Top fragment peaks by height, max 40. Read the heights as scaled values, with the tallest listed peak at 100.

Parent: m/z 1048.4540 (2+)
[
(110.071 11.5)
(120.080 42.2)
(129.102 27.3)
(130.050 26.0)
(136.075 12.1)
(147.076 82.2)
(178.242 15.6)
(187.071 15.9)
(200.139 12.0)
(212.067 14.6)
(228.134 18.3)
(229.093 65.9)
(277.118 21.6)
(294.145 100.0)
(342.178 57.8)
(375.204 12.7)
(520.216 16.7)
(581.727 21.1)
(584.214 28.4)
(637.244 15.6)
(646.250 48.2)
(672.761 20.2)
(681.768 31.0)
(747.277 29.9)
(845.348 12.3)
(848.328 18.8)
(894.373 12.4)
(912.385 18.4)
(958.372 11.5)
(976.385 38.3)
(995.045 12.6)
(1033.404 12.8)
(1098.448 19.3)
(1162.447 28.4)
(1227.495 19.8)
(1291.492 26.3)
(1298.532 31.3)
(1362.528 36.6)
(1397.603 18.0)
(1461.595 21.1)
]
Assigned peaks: 110.071: Imm-H, 120.080: Imm-F, 130.050: y1-NH3, 136.075: Imm-Y, 147.076: y1, 187.071: internal GE, 200.139: internal NL-CO, 228.134: internal NL, 229.093: internal NN, 277.118: y2-NH3, 294.145: y2, 342.178: internal NNL, 375.204: internal NLF, 520.216: b5-CH4SO, 581.727: b10 2+, 584.214: b5, 637.244: b11-H2O 2+, 646.250: b11 2+, 672.761: b12-H2O 2+, 681.768: b12 2+, 747.277: b6, 845.348: b15 2+, 848.328: b7, 912.385: b8-CH4SO, 958.372: b8-H2O, 976.385: b8, 1033.404: b9, 1098.448: b10-CH4SO, 1162.447: b10, 1227.495: b11-CH4SO, 1291.492: b11, 1298.532: b12-CH4SO, 1362.528: b12, 1397.603: b13-CH4SO, 1461.595: b13
Peptide matches:
1) SPM(+15.99)HDYTQGEEAVNNLFQ	strong, 85%
2) SPMH(+15.99)DYTQGEEAVNNLFQ	very weak, 5%
3) SP(+15.99)MHDYTQGEEAVNNLFQ	very weak, 5%
Positional isomers that this scan does not fully resolve.
Mods: oxidation on M3; Elemental formula: C89H130N24O33S; Calculated mass: 2094.8953 Da; Backbone bonds with an ion: 12 of 17; Precursor neutral mass: 2094.893 Da

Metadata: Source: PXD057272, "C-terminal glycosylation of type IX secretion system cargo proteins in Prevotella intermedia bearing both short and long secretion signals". Organism: Prevotella intermedia ATCC 25611 = DSM 20706. The sample: strain: ATCC 25611; medium: brain-heart infusion and tryptic soy broth with hemin, vitamin K and cysteine; time: 24 h growth. Digest: trypsin. MS instrument: Orbitrap Fusion Lumos.